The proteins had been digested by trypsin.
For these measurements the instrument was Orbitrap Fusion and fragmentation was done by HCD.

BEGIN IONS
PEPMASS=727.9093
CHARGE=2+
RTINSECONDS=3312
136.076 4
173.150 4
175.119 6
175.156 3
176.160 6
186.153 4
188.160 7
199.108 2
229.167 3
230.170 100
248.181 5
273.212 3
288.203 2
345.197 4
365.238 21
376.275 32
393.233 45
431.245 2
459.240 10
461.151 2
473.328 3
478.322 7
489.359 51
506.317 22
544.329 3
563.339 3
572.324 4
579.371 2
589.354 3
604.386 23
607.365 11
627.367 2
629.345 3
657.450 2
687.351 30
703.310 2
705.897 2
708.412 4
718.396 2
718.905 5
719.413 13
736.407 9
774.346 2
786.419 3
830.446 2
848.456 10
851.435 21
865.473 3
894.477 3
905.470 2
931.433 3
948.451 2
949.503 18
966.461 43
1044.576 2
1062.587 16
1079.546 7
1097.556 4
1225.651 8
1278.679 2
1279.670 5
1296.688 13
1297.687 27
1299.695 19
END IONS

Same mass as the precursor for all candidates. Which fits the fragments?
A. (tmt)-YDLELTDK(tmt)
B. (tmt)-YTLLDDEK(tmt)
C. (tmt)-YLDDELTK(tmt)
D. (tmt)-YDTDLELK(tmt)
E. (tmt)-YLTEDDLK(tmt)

Answer: E
Series b and y, matched ions: 4 for A, 6 for B, 6 for C, 6 for D and 14 for E.

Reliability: firm
Marked peaks: y1 = 376.275; y2 = 489.359; y3 = 604.386; y4 = 719.413; y5 = 848.456; y6 = 949.503; y7 = 1062.587; b1 = 393.233; b2 = 506.317; b3 = 607.365; b4 = 736.407; b5 = 851.435; b6 = 966.461; b7 = 1079.546; y5-H2O = 830.446; y7-H2O = 1044.576; b3-H2O = 589.354; b4-H2O = 718.396; b6-H2O = 948.451; a1 = 365.238; a2 = 478.322; a3 = 579.371; a4 = 708.412; parent-H2O++ = 718.905; internal-TEDD = 461.151; Y immonium = 136.076; whole tag = 230.170